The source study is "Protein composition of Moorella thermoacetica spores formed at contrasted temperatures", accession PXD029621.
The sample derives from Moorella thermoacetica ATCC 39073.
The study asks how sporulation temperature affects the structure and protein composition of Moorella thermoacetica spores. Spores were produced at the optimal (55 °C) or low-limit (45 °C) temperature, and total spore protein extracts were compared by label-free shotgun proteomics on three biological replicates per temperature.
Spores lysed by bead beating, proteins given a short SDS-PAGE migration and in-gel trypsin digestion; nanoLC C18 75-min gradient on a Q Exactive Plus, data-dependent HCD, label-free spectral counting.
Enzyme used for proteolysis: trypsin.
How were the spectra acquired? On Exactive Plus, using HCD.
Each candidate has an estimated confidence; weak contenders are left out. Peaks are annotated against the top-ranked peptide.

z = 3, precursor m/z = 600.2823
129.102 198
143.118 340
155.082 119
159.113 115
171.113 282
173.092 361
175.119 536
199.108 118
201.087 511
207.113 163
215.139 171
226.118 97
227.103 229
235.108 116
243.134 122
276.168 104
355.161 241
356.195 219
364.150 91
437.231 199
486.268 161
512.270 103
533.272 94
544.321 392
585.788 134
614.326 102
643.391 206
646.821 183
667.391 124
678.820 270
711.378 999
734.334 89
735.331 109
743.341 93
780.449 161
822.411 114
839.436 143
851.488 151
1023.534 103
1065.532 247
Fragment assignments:
175.119,y_1
544.321,y_5
643.391,y_6
780.449,y_7
851.488,y_8
1023.534,y_10
512.270,y_10++
585.788,y_11++
678.820,y_13++
743.341,y_14++
201.087,b_2
646.821,y_13-CH4SO++
734.334,y_14-H2O++
173.092,a_2
Candidates:
1. AELEGEM(ox)GDAHVGLQAR, 0.99
Mods: oxidation on M7
Precursor error: -3.6 ppm
Explained intensity: 40%
Cleavages seen: 10 of 16
Precursor neutral mass: 1797.825 Da